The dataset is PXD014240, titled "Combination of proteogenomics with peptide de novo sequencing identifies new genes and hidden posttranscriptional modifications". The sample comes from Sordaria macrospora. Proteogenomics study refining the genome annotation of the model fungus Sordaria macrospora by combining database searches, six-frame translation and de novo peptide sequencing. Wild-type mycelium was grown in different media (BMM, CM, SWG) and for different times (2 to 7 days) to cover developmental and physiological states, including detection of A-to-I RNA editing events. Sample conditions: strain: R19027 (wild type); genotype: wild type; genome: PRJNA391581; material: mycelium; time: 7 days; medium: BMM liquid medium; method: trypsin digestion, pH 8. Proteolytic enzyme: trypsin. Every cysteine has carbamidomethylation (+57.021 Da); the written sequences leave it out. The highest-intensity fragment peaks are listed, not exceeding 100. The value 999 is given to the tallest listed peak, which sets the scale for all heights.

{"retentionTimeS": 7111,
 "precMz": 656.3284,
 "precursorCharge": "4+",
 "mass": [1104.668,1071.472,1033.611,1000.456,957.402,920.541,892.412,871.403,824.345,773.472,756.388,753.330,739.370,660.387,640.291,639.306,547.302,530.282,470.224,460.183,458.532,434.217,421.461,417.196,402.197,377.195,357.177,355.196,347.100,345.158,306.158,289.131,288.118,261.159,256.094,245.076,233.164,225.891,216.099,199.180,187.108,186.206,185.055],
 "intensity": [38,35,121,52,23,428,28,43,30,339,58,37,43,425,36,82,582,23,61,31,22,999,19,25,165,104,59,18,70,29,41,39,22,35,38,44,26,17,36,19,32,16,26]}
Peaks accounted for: b2 187.108 | internal NT 216.099 | internal LF-CO 233.164 | internal DE 245.076 | internal LF 261.159 | internal TAD 288.118 | y2-NH3 289.131 | y2 306.158 | internal CAL 345.158 | internal ADC 347.100 | internal PSAV 355.196 | internal TPSA 357.177 | y3 377.195 | b4 402.197 | y4-NH3 417.196 | y4 434.217 | internal DCAL 460.183 | internal PSAVD 470.224 | y5-NH3 530.282 | y5 547.302 | b7-H2O 639.306 | b7-NH3 640.291 | y6 660.387 | b8-NH3 739.370 | b8 756.388 | y7 773.472 | b9 871.403 | y8 920.541 | b10 1000.456 | y9 1033.611 | y10 1104.668
Putative peptide: VSNTPSAVDEATADCALFLLLGAMR (very high)
PTMs: only the fixed ones; Matched intensity: 93%; Bonds covered: 14 of 24; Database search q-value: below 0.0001; Source protein: Glyoxylate reductase (SMACR_03031, A0A8S8ZVV4); Residues: 124-148; Neutral mass: 2621.284 Da; Order not fixed by the main ion series: V1-S2, N3-T4, P5-V8, A11-C15, M24-R25